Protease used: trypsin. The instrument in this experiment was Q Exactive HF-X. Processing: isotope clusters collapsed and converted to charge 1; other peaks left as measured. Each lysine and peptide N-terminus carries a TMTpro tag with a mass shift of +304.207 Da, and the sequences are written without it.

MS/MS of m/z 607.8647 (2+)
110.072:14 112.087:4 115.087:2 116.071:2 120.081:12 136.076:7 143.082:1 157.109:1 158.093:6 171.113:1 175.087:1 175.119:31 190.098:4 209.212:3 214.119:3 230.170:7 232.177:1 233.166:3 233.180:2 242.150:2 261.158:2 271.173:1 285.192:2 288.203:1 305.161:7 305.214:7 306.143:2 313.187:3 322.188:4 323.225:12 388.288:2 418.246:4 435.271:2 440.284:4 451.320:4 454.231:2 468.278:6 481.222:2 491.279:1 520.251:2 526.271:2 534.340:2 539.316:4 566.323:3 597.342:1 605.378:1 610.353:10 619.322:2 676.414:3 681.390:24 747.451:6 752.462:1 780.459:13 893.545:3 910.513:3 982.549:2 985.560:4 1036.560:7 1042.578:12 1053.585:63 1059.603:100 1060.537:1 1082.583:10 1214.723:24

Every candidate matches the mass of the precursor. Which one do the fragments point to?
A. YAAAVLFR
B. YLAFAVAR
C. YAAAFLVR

A fits best.

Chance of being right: 99%
Fragment ions: 112.09 = immonium R-NH3, 120.08 = immonium F, 136.08 = immonium Y, 157.11 = y_1-H2O, 158.09 = y_1-NH3, 175.12 = y_1, 214.12 = internal-AAA, 242.15 = internal-AAV, 305.16 = y_2-NH3, 305.21 = cleaved tag, 313.19 = internal-AAAV, 322.19 = y_2, 418.25 = y_3-NH3, 435.27 = y_3, 440.28 = a_1, 468.28 = b_1, 534.34 = y_4, 539.32 = b_2, 605.38 = y_5, 610.35 = b_3, 676.41 = y_6, 681.39 = b_4, 747.45 = y_7, 752.46 = a_5, 780.46 = b_5, 893.55 = b_6, 1214.72 = precursor